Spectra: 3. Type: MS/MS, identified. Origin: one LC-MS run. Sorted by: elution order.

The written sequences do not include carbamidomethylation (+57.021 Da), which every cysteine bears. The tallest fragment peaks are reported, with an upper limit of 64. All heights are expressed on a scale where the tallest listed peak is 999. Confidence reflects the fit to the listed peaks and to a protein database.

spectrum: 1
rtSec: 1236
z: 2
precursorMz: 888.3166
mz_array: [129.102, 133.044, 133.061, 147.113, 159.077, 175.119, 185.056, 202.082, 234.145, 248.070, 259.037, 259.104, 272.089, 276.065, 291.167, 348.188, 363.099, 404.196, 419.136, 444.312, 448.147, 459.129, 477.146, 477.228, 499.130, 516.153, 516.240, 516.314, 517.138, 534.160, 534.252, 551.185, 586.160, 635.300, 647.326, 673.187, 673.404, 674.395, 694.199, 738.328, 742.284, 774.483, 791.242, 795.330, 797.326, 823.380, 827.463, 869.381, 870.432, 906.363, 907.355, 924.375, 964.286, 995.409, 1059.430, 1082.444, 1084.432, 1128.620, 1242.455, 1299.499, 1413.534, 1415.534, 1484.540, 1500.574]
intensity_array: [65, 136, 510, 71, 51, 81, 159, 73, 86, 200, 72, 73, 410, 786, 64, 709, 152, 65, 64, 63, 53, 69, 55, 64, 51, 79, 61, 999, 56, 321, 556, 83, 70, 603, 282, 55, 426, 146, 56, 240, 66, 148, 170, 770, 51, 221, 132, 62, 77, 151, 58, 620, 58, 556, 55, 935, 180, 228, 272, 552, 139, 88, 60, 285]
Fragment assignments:
147.113 → y1 +K
234.145 → y2 +S
291.167 → y3 +G
348.188 → y4 +G
477.228 → y5 +E
534.252 → y6 +G
635.300 → y7 +T
795.330 → y8 +C
924.375 → y9 +E
995.409 → y10 +A
1082.444 → y11 +S
1299.499 → y13 +GC
1413.534 → y14 +N
1500.574 → y15 +S
276.065 → b2 +DC
363.099 → b3 +S
477.146 → b4 +N
534.160 → b5 +G
694.199 → b6 +C
129.102 → y1-H2O
516.240 → y6-H2O
906.363 → y9-H2O
907.355 → y9-NH3
742.284 → y15-NH3++
459.129 → b4-H2O
516.153 → b5-H2O
517.138 → b5-NH3
964.286 → b9-NH3
248.070 → a2
159.077 → SA internal
202.082 → SN internal
259.104 → SNG internal
419.136 → CSNG internal
448.147 → CSAE internal
133.044 → imm(C(cam))
Top candidate: DCSNGCSAECTGEGGSK
Probability: 0.99
Calculated monoisotopic mass: 1774.6193 Da
Precursor mass error: -0.3 ppm
Intensity explained: 61%
Bonds covered: 15 of 16

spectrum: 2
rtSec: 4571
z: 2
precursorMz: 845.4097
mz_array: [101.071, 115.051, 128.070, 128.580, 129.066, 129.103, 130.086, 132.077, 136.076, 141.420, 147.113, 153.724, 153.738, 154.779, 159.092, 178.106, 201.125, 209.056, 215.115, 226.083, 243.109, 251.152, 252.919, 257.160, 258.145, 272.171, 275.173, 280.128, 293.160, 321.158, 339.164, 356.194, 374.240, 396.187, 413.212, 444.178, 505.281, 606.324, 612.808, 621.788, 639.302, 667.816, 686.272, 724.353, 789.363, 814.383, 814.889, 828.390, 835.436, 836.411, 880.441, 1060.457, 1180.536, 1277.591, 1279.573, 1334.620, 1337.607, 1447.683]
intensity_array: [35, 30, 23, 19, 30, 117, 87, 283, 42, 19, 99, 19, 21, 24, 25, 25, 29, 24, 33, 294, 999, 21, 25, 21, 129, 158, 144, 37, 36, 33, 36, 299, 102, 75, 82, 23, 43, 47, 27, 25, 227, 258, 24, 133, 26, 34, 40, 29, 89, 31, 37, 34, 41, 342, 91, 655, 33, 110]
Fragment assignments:
147.113 → y1 +K
275.173 → y2 +Q
374.240 → y3 +V
505.281 → y4 +M
606.324 → y5 +T
835.436 → y7 +TQ
1180.536 → y10 +GCQ
1277.591 → y11 +P
639.302 → y11++
1334.620 → y12 +G
667.816 → y12++
1447.683 → y13 +I
724.353 → y13++
243.109 → b2 +NQ
356.194 → b3 +I
413.212 → b4 +G
129.103 → y1-H2O
130.086 → y1-NH3
257.160 → y2-H2O
258.145 → y2-NH3
226.083 → b2-NH3
339.164 → b3-NH3
396.187 → b4-NH3
215.115 → a2
836.411 → precursor-H2O++
101.071 → imm(Q)
Top candidate: NQIGPGCQTQTMVQK
Probability: 0.99
Calculated monoisotopic mass: 1688.7974 Da
Precursor mass error: +4.4 ppm
Intensity explained: 77%
Bonds covered: 10 of 14

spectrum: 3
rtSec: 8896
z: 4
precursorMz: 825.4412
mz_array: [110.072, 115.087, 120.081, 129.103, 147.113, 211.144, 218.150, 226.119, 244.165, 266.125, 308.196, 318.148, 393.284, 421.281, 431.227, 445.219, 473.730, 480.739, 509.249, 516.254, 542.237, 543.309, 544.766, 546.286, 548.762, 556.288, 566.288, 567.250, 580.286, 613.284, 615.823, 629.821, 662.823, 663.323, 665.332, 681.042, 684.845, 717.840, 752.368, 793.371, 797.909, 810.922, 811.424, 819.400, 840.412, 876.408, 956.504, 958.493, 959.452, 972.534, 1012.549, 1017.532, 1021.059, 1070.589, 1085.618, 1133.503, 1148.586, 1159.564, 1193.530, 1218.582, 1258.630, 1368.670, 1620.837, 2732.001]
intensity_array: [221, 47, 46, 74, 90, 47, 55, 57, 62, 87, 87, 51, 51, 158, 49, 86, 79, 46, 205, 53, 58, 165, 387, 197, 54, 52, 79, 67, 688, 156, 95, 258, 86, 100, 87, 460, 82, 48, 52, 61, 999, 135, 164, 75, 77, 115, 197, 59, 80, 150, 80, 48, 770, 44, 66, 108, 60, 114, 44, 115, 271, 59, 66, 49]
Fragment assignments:
147.113 → y1 +K
546.286 → y5
956.504 → y9
1620.837 → y15
810.922 → y15++
972.534 → y18++ +PLI
1021.059 → y19++ +P
681.042 → y19+++
1070.589 → y20++ +V
266.125 → b3 +AGH
542.237 → b5 +FE
752.368 → b7 +PL
445.219 → b8++ +H
473.730 → b9++ +G
509.249 → b10++ +A
544.766 → b11++ +A
1159.564 → b12 +A
580.286 → b12++
1258.630 → b13 +V
629.821 → b13++
129.103 → y1-H2O
431.227 → y4-H2O
1012.549 → y19-NH3++
211.144 → PL internal
308.196 → PPL internal
421.281 → PPLI internal
665.332 → PSSQHK internal
110.072 → imm(H)
120.081 → imm(F)
811.424 → y15++ iso1
Top candidate: AGHFEPLHGAAAVPPLIPSSQHKPEALPSNTK
Probability: 0.90
Calculated monoisotopic mass: 3297.7258 Da
Precursor mass error: +3.0 ppm
Intensity explained: 61%
Bonds covered: 14 of 31

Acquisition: Source species: Homo sapiens. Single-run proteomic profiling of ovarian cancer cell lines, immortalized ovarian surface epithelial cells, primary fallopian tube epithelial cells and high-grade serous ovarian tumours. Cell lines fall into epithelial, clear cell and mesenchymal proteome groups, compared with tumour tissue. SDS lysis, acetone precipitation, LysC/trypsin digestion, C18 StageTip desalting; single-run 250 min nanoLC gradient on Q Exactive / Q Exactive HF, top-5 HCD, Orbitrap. Experimental condition: material: cell line; strain: IOSE7675. Enzymatic digestion was performed using trypsin. The fragments were produced by HCD.